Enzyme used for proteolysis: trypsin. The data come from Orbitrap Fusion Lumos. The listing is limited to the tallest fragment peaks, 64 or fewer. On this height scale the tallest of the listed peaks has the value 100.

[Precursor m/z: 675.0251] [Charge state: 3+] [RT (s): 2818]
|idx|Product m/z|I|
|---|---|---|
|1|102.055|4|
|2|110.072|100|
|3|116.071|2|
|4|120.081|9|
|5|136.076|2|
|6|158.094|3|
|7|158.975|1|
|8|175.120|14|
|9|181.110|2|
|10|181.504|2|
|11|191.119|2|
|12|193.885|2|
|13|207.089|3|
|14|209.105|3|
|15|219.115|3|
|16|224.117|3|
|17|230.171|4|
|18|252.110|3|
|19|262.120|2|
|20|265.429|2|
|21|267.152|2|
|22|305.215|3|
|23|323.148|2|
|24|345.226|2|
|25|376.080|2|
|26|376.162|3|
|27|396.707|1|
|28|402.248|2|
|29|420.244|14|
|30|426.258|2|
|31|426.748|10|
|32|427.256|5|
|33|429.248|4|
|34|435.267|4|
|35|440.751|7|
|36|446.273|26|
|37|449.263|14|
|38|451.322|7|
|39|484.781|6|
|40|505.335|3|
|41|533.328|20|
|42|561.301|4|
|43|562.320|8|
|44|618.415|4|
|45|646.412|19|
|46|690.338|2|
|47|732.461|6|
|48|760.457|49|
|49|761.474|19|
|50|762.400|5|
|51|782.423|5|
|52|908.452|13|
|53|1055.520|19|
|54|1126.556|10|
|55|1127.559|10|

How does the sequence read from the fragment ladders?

Precursor m/z = 675.0251, charge = 3+, neutral mass = 2022.053 Da.

Starting from water plus a proton (19.018), the y series reads from the C-terminus:
y1 175.120: +156.102 = R
y3 345.226: +170.106 = a gap, perhaps A + V, or G + L/I
y4 446.273: +101.047 = T
y5 561.301: +115.028 = D
y6 690.338: +129.037 = E
y8 908.452: +218.114 = a gap, perhaps A + F
y9 1055.520: +147.068 = F
y10 1126.556: +71.036 = A
Whole peptide (MH+) minus the last y ion: 896.50 = a stretch that the mass alone does not identify

b ions read from the N-terminal end; the starting point is a proton (1.007):
b1 420.244: +419.237 = D with the terminal +304.21
b2 533.328: +113.084 = L/I
b3 646.412: +113.084 = L/I
b4 760.457: +114.045 = N

Given the precursor mass, the b ion at 760.457 and the y ion at 1126.556 break bonds that are 137.06 apart: H

Partial sequence: (+304.21)-DLLNHAF[218.114 Da]EDT[170.106 Da]R. I and L are not distinguished.

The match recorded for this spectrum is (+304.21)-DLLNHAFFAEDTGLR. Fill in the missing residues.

218.114 = FA (calculated 218.106)
170.106 = GL (calculated 170.106)
Peptide mass: 2022.050 Da (calculated).

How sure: confident
Ions assigned:
y_1: 175.120
y_3: 345.226
y_4: 446.273
y_5: 561.301
y_6: 690.338
y_8: 908.452
y_9: 1055.520
y_10: 1126.556
b_1: 420.244
b_2: 533.328
b_3: 646.412
b_4: 760.457
b_5 2+: 449.263
b_6 2+: 484.781
y_1-NH3: 158.094
y_4-NH3: 429.248
b_5-NH3 2+: 440.751
a_2: 505.335
a_3: 618.415
a_4: 732.461
int(HA-CO): 181.110
int(AF-CO): 191.119
int(HA): 209.105
int(AF): 219.115
int(NH-CO): 224.117
int(NH): 252.110
int(NHA): 323.148
imm. E: 102.055
imm. H: 110.072
imm. F: 120.081
intact tag: 305.215
y_10 iso1: 1127.559